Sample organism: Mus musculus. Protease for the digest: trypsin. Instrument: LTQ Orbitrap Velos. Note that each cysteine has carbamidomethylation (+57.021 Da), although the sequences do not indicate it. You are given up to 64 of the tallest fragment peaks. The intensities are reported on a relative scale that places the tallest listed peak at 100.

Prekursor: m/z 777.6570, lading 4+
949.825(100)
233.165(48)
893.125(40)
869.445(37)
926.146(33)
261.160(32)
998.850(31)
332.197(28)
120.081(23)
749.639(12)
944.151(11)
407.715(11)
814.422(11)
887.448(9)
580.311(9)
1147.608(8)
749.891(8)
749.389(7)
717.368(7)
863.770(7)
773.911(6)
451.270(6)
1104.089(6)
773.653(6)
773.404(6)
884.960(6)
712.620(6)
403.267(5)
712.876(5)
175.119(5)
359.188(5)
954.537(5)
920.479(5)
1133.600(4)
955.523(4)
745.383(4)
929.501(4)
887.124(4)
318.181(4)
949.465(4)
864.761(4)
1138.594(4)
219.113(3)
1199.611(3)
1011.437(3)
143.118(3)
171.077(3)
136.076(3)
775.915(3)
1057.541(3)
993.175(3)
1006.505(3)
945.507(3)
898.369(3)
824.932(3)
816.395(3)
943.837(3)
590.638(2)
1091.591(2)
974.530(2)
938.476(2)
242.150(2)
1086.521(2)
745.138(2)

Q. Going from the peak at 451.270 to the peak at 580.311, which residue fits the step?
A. The residue mass of glutamate (E) is 129.043, which matches the gap of 129.041.

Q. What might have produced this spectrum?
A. LFAVAPNRNLNEQGLRDIANSPHELYR
Certainty: high, 99%

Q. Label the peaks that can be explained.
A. y1 at 175.119 | y3 at 451.270 | y4 at 580.311 | y5 at 717.368 | y5(2+) at 359.188 | y6 at 814.422 | y6(2+) at 407.715 | y10 at 1199.611 | y15(2+) at 884.960 | y17(2+) at 1006.505 | y22(3+) at 869.445 | y23(3+) at 893.125 | y24(3+) at 926.146 | y25(3+) at 949.825 | y25(4+) at 712.620 | y26(3+) at 998.850 | y26(4+) at 749.389 | b2 at 261.160 | b3 at 332.197 | b20(2+) at 1104.089 | b21(2+) at 1147.608 | b21-H2O(2+) at 1138.594 | a2 at 233.165 | parent-NH3(4+) at 773.404 | int(FA) at 219.113 | int(AVA) at 242.150 | int(FAV) at 318.181 | immonium F at 120.081 | immonium Y at 136.076 | y25(4+)+i at 712.876 | y26(4+)+i at 749.639 | y26(4+)+2i at 749.891 | parent-NH3(4+)+i at 773.653